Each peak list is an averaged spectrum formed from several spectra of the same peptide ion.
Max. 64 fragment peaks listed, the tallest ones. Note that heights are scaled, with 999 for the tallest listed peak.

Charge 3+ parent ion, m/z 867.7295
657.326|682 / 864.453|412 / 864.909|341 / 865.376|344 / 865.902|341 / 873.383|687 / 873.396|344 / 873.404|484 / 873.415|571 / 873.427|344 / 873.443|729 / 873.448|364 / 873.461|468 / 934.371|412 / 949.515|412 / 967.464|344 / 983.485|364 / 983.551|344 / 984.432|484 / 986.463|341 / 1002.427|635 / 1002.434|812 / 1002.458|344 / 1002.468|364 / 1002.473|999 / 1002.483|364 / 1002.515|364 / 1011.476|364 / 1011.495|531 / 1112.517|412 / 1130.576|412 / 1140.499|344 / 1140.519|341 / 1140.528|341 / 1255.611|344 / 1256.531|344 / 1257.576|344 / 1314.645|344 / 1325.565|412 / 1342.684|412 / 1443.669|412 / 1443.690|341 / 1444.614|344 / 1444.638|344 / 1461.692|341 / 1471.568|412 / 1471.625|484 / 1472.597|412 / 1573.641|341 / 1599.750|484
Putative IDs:
- AYGDRVTTFEDSEKESEYGYVR [90%]
Modified residues: none | Molecular formula: C113H165N29O42 | Calculated mass: 2600.1667 Da | Matched intensity: 39% | Cleavages seen: 8 of 21
Peak annotations: 657.326 -> y5 | 873.415 -> y7 | 1002.458 -> y8 | 1130.576 -> y9 | 1461.692 -> y12 | 864.453 -> b8 | 1011.495 -> b9 | 1140.528 -> b10 | 1255.611 -> b11 | 1471.625 -> b13 | 1599.750 -> b14 | 864.909 -> b15++ | 984.432 -> y8-H2O | 1112.517 -> y9-H2O | 1443.669 -> y12-H2O | 1444.614 -> y12-NH3 | 1573.641 -> y13-NH3 | 1011.476 -> y17-NH3++ | 1256.531 -> y21-H2O++ | 1325.565 -> b12-NH3

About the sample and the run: Taxonomy: Zea mays. Which fragmentation method? CID.